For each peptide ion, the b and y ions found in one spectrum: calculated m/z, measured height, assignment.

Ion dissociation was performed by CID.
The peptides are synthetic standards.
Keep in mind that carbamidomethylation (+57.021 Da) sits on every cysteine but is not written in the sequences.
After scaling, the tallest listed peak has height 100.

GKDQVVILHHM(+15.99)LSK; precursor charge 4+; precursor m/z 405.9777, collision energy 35
147.113	2	y1
174.118	1	y3(2+)
186.124	3	b2
211.113	2	y5(3+)
215.108	2	b4(2+)
234.145	1	y2
264.642	9	b5(2+)
294.494	4	y7(3+)
301.151	9	b3
314.177	16	b6(2+)
316.165	2	y5(2+)
332.188	10	y8(3+)
347.229	1	y3
365.211	25	y9(3+)
370.719	4	b7(2+)
376.549	3	b10(3+)
384.695	16	y6(2+)
398.234	5	y10(3+)
425.561	2	b11(3+)
427.261	2	b8(2+)
429.209	7	b4
441.237	29	y7(2+)
463.255	2	b12(3+)
479.262	7	y12(3+)
492.266	3	b13(3+)
494.264	3	y4
495.790	1	b9(2+)
497.779	100	y8(2+)
521.961	2	y13(3+)
528.278	29	b5
547.313	56	y9(2+)
564.320	2	b10(2+)
596.847	3	y10(2+)
627.346	6	b6
631.323	3	y5
660.876	1	y11(2+)
694.379	1	b12(2+)
718.390	1	y12(2+)
737.895	1	b13(2+)
740.430	1	b7
768.382	1	y6
853.514	1	b8
881.466	1	y7

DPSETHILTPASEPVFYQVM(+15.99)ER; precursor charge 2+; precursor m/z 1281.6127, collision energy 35
429.162	1	b4
451.197	1	y3
530.209	1	b5
550.265	1	y4
581.791	1	b11(2+)
625.307	1	b12(2+)
667.268	5	b6
678.324	2	y5
736.348	1	y12(2+)
738.354	1	b14(2+)
780.352	13	b7
835.398	1	y14(2+)
841.387	3	y6
861.423	5	b16(2+)
893.436	14	b8
948.482	1	y16(2+)
988.456	4	y7
994.484	23	b9
1017.012	5	y17(2+)
1067.536	4	y18(2+)
1087.524	1	y8
1091.537	1	b10
1130.036	1	b20(2+)
1132.057	3	y19(2+)
1162.574	2	b11
1175.573	9	y20(2+)
1184.577	20	y9
1194.557	1	b21(2+)
1224.099	100	y21(2+)
1249.606	39	b12
1313.620	3	y10
1378.649	8	b13
1400.651	5	y11
1471.689	2	y12
1475.701	1	b14
1568.741	71	y13
1574.770	2	b15
1669.789	25	y14
1721.838	2	b16
1782.873	25	y15
1884.901	2	b17
1895.957	7	y16

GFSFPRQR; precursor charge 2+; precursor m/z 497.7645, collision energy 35
175.119	83	y1
205.097	59	b2
278.669	69	y4(2+)
292.129	87	b3
303.178	41	y2
352.204	71	y5(2+)
395.720	99	y6(2+)
410.709	4	b7(2+)
439.198	8	b4
459.279	22	y3
469.254	47	y7(2+)
536.250	4	b5
556.331	100	y4
692.352	49	b6
703.400	17	y5
790.432	30	y6
820.410	98	b7

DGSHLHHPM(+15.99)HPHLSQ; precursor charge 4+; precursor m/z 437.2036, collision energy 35
147.076	5	y1
173.056	1	b2
199.077	2	b4(2+)
216.435	1	b6(3+)
234.108	2	y2
240.126	1	y6(3+)
260.088	1	b3
262.121	1	b7(3+)
289.138	1	y7(3+)
291.156	1	y5(2+)
294.472	1	b8(3+)
321.489	1	y8(3+)
324.148	1	b6(2+)
343.484	1	b9(3+)
347.193	1	y3
359.685	1	y6(2+)
367.175	3	y9(3+)
389.170	8	b10(3+)
392.678	5	b7(2+)
397.147	2	b4
412.861	5	y10(3+)
421.521	46	b11(3+)
450.556	1	y11(3+)
467.207	12	b12(3+)
481.729	4	y8(2+)
484.251	2	y4
496.242	7	y12(3+)
510.231	2	b5
514.722	3	b9(2+)
525.253	10	y13(3+)
533.913	100	b14(3+)
544.260	2	y14(3+)
550.259	2	y9(2+)
581.304	2	y5
583.251	9	b10(2+)
618.788	1	y10(2+)
647.290	2	b6
675.330	1	y11(2+)
700.307	3	b12(2+)
718.363	1	y6
756.849	1	b13(2+)
784.349	1	b7
865.398	1	y7
881.401	1	b8
1028.437	1	b9